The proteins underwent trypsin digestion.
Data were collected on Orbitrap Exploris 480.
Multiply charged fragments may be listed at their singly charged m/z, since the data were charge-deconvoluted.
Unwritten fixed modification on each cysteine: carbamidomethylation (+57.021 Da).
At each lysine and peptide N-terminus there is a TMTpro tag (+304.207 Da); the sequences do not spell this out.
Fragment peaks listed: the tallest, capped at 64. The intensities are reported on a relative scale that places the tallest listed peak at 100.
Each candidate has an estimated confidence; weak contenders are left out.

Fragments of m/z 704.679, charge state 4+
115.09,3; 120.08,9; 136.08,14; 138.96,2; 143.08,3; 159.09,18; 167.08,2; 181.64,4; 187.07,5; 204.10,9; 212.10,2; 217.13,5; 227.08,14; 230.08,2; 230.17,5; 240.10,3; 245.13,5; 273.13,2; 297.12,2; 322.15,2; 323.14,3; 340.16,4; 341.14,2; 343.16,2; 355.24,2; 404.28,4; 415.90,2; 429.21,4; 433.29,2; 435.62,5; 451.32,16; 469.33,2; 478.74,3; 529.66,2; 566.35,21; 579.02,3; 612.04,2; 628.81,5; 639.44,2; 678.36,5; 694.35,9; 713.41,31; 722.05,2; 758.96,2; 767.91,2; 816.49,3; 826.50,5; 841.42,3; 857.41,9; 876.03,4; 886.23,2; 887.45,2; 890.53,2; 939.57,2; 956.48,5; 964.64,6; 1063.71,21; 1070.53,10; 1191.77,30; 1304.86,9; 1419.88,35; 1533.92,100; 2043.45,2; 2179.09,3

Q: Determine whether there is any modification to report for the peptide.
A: No, none to report.

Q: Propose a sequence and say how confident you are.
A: {"KQVVQLDNPFVLLFDK": "confident"}

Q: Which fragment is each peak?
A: imm F (120.08) | int(NP) (212.10) | int(PF-CO) (217.13) | int(DN) (230.08) | int(PF) (245.13) | int(LDN) (343.16) | b2²⁺ (433.29) | y1 (451.32) | y2 (566.35) | y3 (713.41) | b8-NH3²⁺ (758.96) | y4 (826.50) | y5 (939.57) | b3 (964.64) | b4 (1063.71) | b5 (1191.77) | b6 (1304.86) | b7 (1419.88) | b8 (1533.92)

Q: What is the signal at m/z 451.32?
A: m/z: 451.32 | Ion: y1 | Description: the last residue (K), charge 1+